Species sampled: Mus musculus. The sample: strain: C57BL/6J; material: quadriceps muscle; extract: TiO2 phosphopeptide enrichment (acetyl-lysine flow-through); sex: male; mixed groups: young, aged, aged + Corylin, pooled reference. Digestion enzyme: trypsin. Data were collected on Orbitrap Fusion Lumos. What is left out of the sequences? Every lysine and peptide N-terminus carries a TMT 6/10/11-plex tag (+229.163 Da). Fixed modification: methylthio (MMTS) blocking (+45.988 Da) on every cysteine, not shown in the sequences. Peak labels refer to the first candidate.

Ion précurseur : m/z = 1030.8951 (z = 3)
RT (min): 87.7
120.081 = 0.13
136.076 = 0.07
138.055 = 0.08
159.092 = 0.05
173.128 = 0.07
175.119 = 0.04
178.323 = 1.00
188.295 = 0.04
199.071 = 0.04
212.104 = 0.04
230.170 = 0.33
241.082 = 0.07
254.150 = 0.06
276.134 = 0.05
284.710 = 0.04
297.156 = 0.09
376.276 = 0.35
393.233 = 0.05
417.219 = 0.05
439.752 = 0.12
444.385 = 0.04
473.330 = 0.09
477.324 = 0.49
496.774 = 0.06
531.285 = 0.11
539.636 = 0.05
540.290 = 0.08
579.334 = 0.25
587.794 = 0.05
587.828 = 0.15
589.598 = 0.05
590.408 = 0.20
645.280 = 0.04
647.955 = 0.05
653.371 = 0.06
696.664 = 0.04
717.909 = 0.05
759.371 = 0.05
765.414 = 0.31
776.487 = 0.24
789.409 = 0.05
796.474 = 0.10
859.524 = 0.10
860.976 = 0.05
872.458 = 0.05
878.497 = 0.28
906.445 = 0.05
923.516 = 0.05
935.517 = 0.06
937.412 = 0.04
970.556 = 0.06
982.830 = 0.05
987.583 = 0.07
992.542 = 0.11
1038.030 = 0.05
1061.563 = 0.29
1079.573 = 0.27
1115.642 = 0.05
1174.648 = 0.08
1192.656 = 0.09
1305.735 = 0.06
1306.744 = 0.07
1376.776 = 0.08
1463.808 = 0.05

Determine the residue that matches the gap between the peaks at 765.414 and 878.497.
Delta = 113.083; match: leucine or isoleucine (L/I) (residue mass 113.084).

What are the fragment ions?
376.276 [y1]; 477.324 [y2]; 590.408 [y3]; 776.487 [y4]; 923.516 [y5]; 393.233 [b1]; 579.334 [b3]; 765.414 [b4]; 878.497 [b5]; 935.517 [b6]; 992.542 [b7]; 1079.573 [b8]; 1192.656 [b9]; 1305.735 [b10]; 1376.776 [b11]; 1463.808 [b12]; 859.524 [y5-CH4SO]; 987.583 [y6-CH4SO]; 1115.642 [y7-CH4SO]; 1061.563 [b8-H2O]; 1174.648 [b9-H2O]; 276.134 [int. FQ]; 120.081 [immonium F]; 136.076 [immonium Y]; 159.092 [immonium W]; 230.170 [cleaved tag]; 1306.744 [b10 isotope]

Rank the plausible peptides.
YSVWIGGSILASLSTFQQM(ox)WITK
Estimated confidence: secure

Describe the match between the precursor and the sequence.
Error in ppm: -1.0 (calculated m/z 1030.8961).

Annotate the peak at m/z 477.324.
mz=477.324; ion=y2; description=the last 2 residues (TK), charge 1+

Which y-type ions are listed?
y1, y2, y3, y4 and y5.